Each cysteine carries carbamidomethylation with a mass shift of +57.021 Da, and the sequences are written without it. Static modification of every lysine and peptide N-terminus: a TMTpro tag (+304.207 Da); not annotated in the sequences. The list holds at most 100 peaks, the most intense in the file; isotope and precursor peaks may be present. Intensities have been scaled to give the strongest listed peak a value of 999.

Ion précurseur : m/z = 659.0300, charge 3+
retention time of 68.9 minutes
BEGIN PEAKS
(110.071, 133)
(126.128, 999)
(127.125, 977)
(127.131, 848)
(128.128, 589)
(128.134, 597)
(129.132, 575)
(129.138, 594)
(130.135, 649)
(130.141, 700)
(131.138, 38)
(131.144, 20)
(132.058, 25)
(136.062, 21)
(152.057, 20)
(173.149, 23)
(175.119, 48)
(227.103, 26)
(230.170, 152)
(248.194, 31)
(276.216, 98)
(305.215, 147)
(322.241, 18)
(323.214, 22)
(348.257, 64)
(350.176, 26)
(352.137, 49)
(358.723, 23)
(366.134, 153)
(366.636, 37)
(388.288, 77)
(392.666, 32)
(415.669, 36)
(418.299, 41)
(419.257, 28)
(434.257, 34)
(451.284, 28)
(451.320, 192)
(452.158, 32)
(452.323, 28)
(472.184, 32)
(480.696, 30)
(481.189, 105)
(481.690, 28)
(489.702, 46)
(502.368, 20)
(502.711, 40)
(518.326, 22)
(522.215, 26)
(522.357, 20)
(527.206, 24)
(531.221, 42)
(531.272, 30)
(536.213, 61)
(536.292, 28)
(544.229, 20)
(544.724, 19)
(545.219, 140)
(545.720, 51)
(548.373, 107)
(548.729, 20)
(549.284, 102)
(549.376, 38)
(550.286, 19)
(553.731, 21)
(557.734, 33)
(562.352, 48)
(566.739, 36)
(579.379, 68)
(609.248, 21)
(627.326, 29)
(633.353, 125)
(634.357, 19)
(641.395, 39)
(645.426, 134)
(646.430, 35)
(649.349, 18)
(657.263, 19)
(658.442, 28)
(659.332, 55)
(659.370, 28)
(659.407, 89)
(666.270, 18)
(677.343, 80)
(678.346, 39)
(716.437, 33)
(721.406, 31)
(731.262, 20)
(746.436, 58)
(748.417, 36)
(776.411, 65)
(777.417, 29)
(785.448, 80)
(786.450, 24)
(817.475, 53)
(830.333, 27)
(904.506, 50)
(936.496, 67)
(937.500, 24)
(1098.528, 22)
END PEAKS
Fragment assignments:
- y1 +K, 451.320
- y2 +Q, 579.379
- y3 +H, 716.437
- y3²⁺, 358.723
- y6²⁺ +PEE, 536.292
- b1 +N, 419.257
- b2 +V, 518.326
- b3 +D, 633.353
- b4 +L, 746.436
- b5 +A, 817.475
- b6 +S, 904.506
- y2-NH3, 562.352
- imm H, 110.071
- intact tag, 305.215
- reporter, 126.128
- reporter, 127.125
- reporter, 127.131
- reporter, 128.128
- reporter, 128.134
- reporter, 129.132
- reporter, 129.138
- reporter, 130.135
- reporter, 130.141
- reporter, 131.138
- reporter, 131.144
- y1 13C, 452.323
- b3 13C, 634.357
Peptide candidates:
1. NVDLASPEEHQK (high, 99%)
Modifications: only the fixed ones | Formula: C73[13C]14H141N19[15N]4O28 | Calculated monoisotopic mass: 1974.0667 Da | Precursor mass error: +0.7 ppm | Taxon: Homo sapiens | Precursor neutral mass: 1974.068 Da | Order not fixed by the main ion series: P7-E9

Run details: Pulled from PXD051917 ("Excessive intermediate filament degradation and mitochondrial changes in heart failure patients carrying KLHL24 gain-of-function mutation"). Sample origin: Homo sapiens. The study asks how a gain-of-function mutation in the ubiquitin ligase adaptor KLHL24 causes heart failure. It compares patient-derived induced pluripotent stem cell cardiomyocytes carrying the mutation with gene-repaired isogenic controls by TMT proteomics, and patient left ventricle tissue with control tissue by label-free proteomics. Digestion was done with trypsin. Acquisition details: instrument Orbitrap Exploris 480, fragmentation HCD.